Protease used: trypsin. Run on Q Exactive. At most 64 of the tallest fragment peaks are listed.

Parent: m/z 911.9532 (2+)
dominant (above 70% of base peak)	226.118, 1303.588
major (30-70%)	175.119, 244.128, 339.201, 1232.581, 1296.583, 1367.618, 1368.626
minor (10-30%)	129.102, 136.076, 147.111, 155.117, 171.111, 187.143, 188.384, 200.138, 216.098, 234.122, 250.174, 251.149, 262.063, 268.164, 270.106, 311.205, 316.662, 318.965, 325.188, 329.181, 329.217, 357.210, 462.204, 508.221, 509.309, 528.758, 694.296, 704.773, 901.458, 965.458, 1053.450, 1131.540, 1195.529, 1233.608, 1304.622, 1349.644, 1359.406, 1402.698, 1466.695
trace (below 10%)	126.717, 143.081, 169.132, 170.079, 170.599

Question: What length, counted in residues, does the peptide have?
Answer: Number of residues: 17.

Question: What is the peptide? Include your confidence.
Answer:
  AATIVATTEGTLWAM[Oxidation]DR | 99%

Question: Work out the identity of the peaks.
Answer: b2 at 143.08, y1 at 175.12, b3-H2O at 226.12, b3 at 244.13, a4 at 329.22, b4-H2O at 339.20, b4 at 357.21, y4 at 508.22, b6-H2O at 509.31, y5 at 694.30, y8 at 965.46, y10-CH4SO at 1131.54, y10 at 1195.53, y11-CH4SO at 1232.58, y11 at 1296.58, y12 at 1367.62, y12 iso1 at 1368.63, y13-CH4SO at 1402.70, y13 at 1466.70

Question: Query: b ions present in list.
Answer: b2, b3 and b4.

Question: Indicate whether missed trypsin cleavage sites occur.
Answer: None present.